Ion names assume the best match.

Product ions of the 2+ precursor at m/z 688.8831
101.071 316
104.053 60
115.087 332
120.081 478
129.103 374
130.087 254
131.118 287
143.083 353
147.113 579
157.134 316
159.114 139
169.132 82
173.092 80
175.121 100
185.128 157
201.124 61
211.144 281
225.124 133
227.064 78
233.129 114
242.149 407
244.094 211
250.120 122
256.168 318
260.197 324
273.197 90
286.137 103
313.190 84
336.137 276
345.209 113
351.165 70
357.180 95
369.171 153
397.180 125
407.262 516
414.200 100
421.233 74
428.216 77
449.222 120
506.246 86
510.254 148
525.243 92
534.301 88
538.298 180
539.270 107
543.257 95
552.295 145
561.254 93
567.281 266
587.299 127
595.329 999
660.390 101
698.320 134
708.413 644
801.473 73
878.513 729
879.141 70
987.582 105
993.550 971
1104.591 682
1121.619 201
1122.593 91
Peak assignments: 595.329 (y5), 993.550 (y9), 878.513 (y8), 1104.591 (y10-17), 708.413 (y6), 147.113 (y1), 407.262 (y3), 120.081 (Imm-F), 242.149 (int(IQ)), 129.103 (y1-18), 143.083 (b2), 115.087 (a2), 260.197 (y2), 256.168 (b3), 101.071 (Imm-Q), 157.134 (int(AI-28)), 336.137 (int(GMF)), 130.087 (y1-17), 244.094 (int(QD)), 1121.619 (y10), 538.298 (y4), 185.128 (int(AI)), 552.295 (y10-18^2+), 449.222 (int(LGMF)), 414.200 (int(IQDG)), 357.180 (int(IQD)), 313.190 (int(AIQ)), 428.216 (int(AIQD)), 104.053 (Imm-M)
Shortlist:
1. AAIQDGLLGMFLK	confident, 99%
Calculated monoisotopic mass: 1375.7534 Da
Intensity explained: 73%
Source protein: ER membrane protein complex subunit 1 (Emc1, A0A8I5ZYA8)
Location: 477-489
Taxon: Rattus norvegicus

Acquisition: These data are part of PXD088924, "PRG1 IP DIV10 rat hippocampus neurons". Organism: Rattus norvegicus. Recorded for this sample: material: primary hippocampal neurons, immunoprecipitate; time: 10 days in vitro. Protease for the digest: trypsin. Mass spectrometer: Q Exactive HF-X. Fragment m/z values are singly charged equivalents where a charge could be assigned, and as recorded otherwise.